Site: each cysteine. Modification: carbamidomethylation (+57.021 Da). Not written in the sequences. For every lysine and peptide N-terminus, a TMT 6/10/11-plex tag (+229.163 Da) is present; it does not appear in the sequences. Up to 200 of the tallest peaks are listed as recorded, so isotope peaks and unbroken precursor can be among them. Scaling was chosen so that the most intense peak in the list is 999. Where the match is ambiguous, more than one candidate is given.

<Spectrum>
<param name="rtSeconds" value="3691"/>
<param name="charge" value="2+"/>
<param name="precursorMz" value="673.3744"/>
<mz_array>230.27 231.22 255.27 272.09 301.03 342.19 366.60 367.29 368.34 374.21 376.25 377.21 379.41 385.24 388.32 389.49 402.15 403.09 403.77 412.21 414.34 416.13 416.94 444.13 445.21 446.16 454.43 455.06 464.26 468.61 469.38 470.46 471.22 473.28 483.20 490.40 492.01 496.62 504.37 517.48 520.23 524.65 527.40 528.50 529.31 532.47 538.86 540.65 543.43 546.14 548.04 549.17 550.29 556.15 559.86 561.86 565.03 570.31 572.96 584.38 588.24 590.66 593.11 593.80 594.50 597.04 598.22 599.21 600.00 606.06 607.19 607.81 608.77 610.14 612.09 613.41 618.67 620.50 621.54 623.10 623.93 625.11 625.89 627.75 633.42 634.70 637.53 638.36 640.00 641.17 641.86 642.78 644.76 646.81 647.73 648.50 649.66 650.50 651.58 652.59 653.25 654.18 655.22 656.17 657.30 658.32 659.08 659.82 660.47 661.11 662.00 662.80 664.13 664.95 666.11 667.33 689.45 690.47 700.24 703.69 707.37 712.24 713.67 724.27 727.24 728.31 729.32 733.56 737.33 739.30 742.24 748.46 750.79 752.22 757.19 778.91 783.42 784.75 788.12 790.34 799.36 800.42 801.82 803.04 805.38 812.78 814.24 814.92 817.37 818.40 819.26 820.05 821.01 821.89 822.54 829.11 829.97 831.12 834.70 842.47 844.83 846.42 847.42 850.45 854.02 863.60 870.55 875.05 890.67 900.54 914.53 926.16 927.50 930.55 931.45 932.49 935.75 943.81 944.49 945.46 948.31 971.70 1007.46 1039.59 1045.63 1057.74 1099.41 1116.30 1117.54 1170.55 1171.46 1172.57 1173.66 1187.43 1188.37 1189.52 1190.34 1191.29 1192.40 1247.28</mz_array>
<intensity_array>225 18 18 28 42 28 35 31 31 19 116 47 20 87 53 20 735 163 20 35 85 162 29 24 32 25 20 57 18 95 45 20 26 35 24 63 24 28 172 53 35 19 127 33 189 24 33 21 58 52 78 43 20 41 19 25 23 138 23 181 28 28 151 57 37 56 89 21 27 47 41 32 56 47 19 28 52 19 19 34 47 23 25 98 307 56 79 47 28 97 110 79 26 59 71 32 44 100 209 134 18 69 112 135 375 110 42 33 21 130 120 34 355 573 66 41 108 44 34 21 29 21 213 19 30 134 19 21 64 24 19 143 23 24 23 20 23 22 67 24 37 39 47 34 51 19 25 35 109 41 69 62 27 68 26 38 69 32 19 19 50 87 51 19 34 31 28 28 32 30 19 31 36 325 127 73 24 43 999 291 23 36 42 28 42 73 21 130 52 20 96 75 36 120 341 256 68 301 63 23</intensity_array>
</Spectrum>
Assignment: WLQATDLNR (prob. 0.99)
Precursor error: -0.8 ppm
Explained intensity: 29%
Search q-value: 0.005
Protein match: E3 ubiquitin-protein ligase UBR2 (Ubr2, Q6WKZ8)
Location: 28-36
Measured neutral mass: 1344.734 Da
Order taken from the database: T5-D6, L7-N8
Assignments:
* 272.09 = y2-NH3
* 402.15 = y3
* 403.09 = y3 M+1
* 416.13 = b1
* 416.94 = b1 M+1
* 529.31 = b2
* 657.30 = b3
* 658.32 = b3 M+1
* 664.13 = parent-H2O++
* 728.31 = b4
* 729.32 = b4 M+1
* 799.36 = y7-H2O
* 817.37 = y7
* 818.40 = y7 M+1
* 930.55 = y8
* 931.45 = y8 M+1
* 944.49 = b6
* 945.46 = b6 M+1
* 1171.46 = b8
* 1172.57 = b8 M+1

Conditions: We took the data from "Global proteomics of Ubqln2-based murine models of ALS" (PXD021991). Species listed for the study: Homo sapiens and Mus musculus. Sample details: material: hippocampus; tmt channels: Ubqln2 knockout and wild type littermates mixed; method: TMT10-plex SPS-MS3, Orbitrap Fusion; fraction: 1. Protein digestion was performed with trypsin. Method used for fragmentation: CID. MS2 resolution: low (0.5 m/z tolerance).